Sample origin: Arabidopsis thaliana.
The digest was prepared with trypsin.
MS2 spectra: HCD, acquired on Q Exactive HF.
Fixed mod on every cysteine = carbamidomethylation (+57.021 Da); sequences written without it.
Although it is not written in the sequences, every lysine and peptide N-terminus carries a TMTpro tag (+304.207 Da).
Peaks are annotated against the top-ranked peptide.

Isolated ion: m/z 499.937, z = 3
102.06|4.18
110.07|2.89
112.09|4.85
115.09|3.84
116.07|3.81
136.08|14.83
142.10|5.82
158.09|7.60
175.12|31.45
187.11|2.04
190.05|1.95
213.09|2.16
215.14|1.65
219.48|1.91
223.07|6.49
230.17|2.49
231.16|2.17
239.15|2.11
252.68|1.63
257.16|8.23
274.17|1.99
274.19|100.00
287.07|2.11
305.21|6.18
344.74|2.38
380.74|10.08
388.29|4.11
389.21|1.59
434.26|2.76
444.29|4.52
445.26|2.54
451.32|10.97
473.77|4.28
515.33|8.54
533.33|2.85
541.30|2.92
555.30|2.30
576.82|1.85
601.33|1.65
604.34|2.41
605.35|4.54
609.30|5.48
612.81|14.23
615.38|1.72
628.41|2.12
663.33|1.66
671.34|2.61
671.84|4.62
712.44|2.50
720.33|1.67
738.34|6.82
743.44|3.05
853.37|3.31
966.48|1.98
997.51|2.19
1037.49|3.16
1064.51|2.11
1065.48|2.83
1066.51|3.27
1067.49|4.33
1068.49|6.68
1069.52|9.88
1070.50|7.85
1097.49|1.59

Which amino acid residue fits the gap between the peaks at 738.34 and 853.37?
Delta = 115.03; match: aspartate (D) (residue mass 115.03).

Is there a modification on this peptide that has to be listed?
No modification to report.

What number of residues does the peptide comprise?
10 residues.

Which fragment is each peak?
175.12 y1
274.19 y2
389.21 y3
609.30 y5
738.34 y6
853.37 y7
1037.49 y9
231.16 b1++
380.74 b4++
445.26 b5++
473.77 b6++
555.30 b7++
612.81 b8++
158.09 y1-NH3
257.16 y2-NH3
720.33 y6-H2O
515.33 b2-NH3
628.41 b3-NH3
743.44 b4-NH3
102.06 immonium E
112.09 immonium R-NH3
136.08 immonium Y
305.21 intact tag

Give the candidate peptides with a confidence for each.
RALDEGYDVR
Est. probability: 99%